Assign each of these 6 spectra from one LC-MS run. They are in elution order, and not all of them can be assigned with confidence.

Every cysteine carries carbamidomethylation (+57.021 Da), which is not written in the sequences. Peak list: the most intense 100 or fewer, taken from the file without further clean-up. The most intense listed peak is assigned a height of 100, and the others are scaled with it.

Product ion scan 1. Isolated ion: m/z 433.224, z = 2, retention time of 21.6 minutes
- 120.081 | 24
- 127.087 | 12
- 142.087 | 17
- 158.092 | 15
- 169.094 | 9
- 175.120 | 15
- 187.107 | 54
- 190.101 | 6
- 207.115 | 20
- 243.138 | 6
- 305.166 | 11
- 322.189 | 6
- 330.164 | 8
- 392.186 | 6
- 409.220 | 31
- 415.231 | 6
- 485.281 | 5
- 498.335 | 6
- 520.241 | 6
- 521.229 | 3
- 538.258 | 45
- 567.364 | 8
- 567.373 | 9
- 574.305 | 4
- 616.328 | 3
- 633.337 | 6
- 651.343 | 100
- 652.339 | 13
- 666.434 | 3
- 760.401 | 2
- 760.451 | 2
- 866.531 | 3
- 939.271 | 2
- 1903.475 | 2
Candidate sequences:
#1 DVLESFR: highly likely
Cleavages seen: 5 of 6
Observed mass: 864.433 Da
Fragment matches:
175.120: y1
322.189: y2
409.220: y3
538.258: y4
651.343: y5
158.092: y1-NH3
305.166: y2-NH3
392.186: y3-NH3
521.229: y4-NH3
633.337: y5-H2O
187.107: a2
330.164: internal-LES
120.081: Imm-F

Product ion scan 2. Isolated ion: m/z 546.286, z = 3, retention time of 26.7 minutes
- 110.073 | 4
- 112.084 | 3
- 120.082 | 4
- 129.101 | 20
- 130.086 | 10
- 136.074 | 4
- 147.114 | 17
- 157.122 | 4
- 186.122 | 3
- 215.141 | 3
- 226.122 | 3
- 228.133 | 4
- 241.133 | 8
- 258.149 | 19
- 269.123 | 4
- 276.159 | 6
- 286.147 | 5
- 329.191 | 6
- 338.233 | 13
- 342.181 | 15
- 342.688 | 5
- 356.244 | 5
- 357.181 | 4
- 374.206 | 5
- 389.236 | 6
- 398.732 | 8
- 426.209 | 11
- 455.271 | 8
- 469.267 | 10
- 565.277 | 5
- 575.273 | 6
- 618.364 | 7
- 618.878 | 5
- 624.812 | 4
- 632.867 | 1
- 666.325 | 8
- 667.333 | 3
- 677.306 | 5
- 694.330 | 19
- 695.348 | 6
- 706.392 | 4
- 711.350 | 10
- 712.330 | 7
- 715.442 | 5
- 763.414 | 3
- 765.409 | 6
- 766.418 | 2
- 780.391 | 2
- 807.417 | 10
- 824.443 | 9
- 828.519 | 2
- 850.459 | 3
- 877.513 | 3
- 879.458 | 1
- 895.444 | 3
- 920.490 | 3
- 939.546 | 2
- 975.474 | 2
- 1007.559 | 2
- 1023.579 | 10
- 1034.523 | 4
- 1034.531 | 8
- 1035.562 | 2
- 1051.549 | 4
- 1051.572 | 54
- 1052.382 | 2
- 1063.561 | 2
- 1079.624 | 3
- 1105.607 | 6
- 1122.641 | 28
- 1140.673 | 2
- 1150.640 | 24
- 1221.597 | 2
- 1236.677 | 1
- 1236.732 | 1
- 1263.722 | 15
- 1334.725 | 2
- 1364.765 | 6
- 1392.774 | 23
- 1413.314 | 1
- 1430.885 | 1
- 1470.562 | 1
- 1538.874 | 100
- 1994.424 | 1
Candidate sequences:
#1 REAS(+79.97)REIINVLEK: almost certain
Cleavages seen: 8 of 12
Observed mass: 1635.836 Da
Fragment matches:
147.114: y1
276.159: y2
389.236: y3
715.442: y6
828.519: y7
286.147: b2
357.181: b3
575.273: b9^2
624.812: b10^2
129.101: y1-H2O
130.086: y1-NH3
258.149: y2-H2O
939.546: y8-H2O
269.123: b2-NH3
426.209: b4-H3PO4
711.350: b6-H3PO4
824.443: b7-H3PO4
469.267: b8-H3PO4^2
1051.572: b9-H3PO4
1150.640: b10-H3PO4
1263.722: b11-H3PO4
1392.774: b12-H3PO4
329.191: a3

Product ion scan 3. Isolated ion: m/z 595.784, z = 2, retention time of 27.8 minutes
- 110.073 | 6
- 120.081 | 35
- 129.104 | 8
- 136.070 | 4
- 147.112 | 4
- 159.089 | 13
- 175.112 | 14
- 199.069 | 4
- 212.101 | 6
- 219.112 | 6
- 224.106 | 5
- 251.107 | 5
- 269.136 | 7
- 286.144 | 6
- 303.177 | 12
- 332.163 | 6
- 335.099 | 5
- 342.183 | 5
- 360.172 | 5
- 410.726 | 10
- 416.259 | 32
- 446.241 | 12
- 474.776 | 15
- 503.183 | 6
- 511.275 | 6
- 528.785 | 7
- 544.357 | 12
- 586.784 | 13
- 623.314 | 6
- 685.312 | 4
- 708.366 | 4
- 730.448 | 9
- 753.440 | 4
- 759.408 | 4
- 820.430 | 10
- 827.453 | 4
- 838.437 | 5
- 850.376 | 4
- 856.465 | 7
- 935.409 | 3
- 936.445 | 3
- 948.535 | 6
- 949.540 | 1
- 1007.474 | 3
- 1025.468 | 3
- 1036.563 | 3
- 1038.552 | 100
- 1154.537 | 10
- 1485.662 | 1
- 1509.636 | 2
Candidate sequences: not identified
Observed mass: 1189.553 Da

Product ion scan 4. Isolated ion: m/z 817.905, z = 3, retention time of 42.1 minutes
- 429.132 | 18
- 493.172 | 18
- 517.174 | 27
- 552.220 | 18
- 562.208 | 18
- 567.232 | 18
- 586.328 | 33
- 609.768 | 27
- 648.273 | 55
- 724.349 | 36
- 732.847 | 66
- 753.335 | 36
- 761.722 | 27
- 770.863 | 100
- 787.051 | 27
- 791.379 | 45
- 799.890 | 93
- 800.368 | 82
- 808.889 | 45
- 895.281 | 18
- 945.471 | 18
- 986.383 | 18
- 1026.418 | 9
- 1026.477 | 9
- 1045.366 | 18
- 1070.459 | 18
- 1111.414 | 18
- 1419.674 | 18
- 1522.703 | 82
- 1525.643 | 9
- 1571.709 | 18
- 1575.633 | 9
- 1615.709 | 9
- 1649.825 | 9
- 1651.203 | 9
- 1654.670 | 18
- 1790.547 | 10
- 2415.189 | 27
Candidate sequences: no reliable match
Observed mass: 2450.693 Da

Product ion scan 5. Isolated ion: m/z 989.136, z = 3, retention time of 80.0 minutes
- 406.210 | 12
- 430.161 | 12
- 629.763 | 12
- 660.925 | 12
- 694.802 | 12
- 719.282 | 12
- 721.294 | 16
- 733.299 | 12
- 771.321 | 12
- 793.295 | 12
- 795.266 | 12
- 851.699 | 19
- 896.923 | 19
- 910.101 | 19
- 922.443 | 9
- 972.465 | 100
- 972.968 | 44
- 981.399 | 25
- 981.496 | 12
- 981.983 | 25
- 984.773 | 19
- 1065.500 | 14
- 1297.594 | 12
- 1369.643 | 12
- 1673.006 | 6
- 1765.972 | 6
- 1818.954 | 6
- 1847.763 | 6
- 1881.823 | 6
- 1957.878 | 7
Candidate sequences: no confident match
Observed mass: 2964.386 Da

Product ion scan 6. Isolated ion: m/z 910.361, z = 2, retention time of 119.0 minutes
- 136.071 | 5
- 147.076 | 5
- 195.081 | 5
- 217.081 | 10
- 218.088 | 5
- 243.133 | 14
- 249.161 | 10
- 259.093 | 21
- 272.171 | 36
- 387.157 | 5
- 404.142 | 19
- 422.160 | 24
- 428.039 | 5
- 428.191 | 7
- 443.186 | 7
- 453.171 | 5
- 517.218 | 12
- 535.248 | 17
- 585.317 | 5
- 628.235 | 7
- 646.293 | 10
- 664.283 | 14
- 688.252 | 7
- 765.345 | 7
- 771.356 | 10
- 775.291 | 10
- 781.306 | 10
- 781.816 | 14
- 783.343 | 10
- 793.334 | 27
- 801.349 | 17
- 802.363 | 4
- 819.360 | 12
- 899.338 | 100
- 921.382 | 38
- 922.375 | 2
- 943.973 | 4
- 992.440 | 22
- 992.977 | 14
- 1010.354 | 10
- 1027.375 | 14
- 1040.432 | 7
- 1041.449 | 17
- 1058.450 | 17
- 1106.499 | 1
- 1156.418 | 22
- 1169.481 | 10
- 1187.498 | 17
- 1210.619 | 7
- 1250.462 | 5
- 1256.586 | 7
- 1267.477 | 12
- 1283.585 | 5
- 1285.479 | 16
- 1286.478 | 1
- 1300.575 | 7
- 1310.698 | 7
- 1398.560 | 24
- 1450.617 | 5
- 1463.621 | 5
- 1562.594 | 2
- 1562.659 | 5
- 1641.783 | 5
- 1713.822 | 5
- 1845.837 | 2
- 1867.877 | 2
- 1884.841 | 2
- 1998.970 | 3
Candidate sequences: no peptide assigned
Observed mass: 1818.707 Da

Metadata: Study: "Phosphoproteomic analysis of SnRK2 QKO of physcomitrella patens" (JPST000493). Phosphopeptide analysis by LC-MS/MS on a TripleTOF 5600; identification with Mascot and label-free quantification with Skyline. Digestion enzyme: trypsin. Measured on TripleTOF 5600.